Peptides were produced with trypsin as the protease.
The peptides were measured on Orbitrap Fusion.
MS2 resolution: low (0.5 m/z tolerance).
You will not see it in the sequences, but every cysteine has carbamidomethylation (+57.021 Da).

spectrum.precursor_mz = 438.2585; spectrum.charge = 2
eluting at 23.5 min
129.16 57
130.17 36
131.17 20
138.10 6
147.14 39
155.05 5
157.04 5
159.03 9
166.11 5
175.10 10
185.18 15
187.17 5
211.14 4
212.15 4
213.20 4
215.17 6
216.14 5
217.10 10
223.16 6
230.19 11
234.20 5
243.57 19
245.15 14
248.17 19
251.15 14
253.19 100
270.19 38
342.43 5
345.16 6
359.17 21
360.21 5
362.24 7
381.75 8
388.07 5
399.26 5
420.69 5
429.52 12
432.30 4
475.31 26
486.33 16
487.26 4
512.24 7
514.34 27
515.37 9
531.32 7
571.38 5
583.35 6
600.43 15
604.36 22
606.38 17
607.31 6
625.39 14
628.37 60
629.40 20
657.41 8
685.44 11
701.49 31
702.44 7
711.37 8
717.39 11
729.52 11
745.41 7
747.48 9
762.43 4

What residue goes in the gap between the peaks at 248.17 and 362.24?
gap=114.07; residue=asparagine (N); residue mass=114.04

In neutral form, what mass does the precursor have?
It is 874.502 Da, since (m/z − 1.00728) × 2 gives that value.

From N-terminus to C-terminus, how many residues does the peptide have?
Residue count: 7.

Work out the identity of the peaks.
y1-H2O at 129.16 | y1 at 147.14 | y2-H2O at 230.19 | y2 at 248.17 | b2-NH3 at 253.19 | b2 at 270.19 | y3-NH3 at 345.16 | y3 at 362.24 | y6 2+ at 381.75 | p-H2O 2+ at 429.52 | a4 at 486.33 | b4 at 514.34 | b4 isotope at 515.37 | a5 at 600.43 | y5 at 606.38 | y5 isotope at 607.31 | b5 at 628.37 | b5 isotope at 629.40 | b6-H2O at 711.37 | b6 at 729.52 | y6-NH3 at 745.41 | y6 at 762.43

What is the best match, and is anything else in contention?
IRPFNTK (99%)

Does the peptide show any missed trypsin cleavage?
No missed sites.

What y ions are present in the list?
y1, y2, y3, y5 and y6.

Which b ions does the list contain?
b2, b4, b5 and b6.

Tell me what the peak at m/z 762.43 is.
The peak at m/z 762.43 comes from y6, that is, the last 6 residues (RPFNTK), charge 1+.